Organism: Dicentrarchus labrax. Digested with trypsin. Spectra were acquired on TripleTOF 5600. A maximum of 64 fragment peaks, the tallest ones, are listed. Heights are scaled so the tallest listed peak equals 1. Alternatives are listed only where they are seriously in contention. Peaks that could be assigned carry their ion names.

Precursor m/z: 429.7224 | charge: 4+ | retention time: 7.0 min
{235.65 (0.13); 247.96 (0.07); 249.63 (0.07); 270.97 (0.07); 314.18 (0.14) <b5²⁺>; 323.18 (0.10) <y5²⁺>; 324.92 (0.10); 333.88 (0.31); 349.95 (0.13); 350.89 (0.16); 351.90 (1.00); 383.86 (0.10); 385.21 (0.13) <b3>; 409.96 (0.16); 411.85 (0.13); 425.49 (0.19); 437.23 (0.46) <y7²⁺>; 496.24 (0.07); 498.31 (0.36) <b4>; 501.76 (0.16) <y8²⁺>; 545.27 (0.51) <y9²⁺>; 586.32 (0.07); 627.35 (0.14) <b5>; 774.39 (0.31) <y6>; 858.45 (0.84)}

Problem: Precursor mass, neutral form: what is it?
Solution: First m/z − 1.00728, then × 4: 1714.860 Da.

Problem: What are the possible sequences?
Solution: VRELESEVEGEQRR
Match confidence: 99%

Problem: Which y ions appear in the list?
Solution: y5, y6, y7, y8 and y9.

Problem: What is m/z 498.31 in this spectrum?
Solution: The signal at m/z 498.31 is annotated b4: the first 4 residues (VREL), charge 1+.